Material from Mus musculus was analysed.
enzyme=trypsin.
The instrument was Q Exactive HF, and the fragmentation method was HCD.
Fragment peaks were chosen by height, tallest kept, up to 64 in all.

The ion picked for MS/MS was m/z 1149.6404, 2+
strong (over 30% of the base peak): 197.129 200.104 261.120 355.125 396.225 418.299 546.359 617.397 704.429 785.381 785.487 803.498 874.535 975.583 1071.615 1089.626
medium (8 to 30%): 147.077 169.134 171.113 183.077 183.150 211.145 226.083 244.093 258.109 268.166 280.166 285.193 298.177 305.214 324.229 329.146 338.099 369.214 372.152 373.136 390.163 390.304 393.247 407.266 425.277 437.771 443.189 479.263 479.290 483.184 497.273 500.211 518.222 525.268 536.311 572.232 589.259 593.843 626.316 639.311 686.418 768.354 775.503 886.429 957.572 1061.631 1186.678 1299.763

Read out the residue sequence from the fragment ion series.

The neutral mass of the precursor (m/z 1149.6404, 2+) is 2297.266 Da.

y-ion ladder, read starting at the C-terminus, from H2O plus a proton (19.018):
y1 147.077: +128.059 = Q
y2 261.120: +114.043 = N
y3 390.163: +129.043 = E
y4 518.222: +128.059 = Q
y5 589.259: +71.037 = A
y7 785.381: +196.122 = a gap that fits P + V (order open)
y8 886.429: +101.048 = T
Step from the last y ion to MH+: 1411.84 = residues not identified by this step

For the b series, read from the N-terminus and start from a proton (1.007):
b1 418.299: +417.292 = L/I with the terminal +304.21
b2 546.359: +128.060 = Q
b3 617.397: +71.038 = A
b4 704.429: +87.032 = S
b5 803.498: +99.069 = V
b6 874.535: +71.037 = A
b7 975.583: +101.048 = T
b8 1089.626: +114.043 = N
b9 1186.678: +97.052 = P
b10 1299.763: +113.085 = L/I

Given the precursor mass, the b ion at 1299.763 and the y ion at 886.429 break bonds that are 113.09 apart: L/I

What the steps support is (+304.21)-LQASVATNPLLT<gap 196.122>AQENQ; they leave the rest open. Read L as L or I.

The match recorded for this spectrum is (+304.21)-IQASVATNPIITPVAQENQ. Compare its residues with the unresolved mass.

196.122: PV, 196.121 by calculation
Whole peptide: calculated 2297.255 Da, measured 2297.266.

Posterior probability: 99%
Ions assigned:
  147.077 y1
  169.134 PV-CO internal
  171.113 VA internal
  183.150 PI-CO internal
  197.129 PV internal
  200.104 QA internal
  211.145 PI internal
  244.093 y2-NH3
  258.109 QE internal
  261.120 y2
  268.166 PVA internal
  280.166 TPV-H2O internal
  298.177 TPV internal
  305.214 intact tag
  324.229 PII internal
  329.146 AQE internal
  369.214 TPVA internal
  372.152 y3-H2O
  373.136 y3-NH3
  390.163 y3
  390.304 a1
  396.225 PVAQ internal
  418.299 b1
  425.277 PIIT internal
  443.189 AQEN internal
  500.211 y4-H2O
  518.222 y4
  525.268 PVAQE internal
  546.359 b2
  572.232 y5-NH3
  589.259 y5
  617.397 b3
  639.311 PVAQEN internal
  686.418 b4-H2O
  704.429 b4
  768.354 y7-NH3
  775.503 a5
  785.381 y7
  785.487 b5-H2O
  803.498 b5
  874.535 b6
  886.429 y8
  957.572 b7-H2O
  975.583 b7
  1061.631 a8
  1071.615 b8-H2O
  1089.626 b8
  1186.678 b9
  1299.763 b10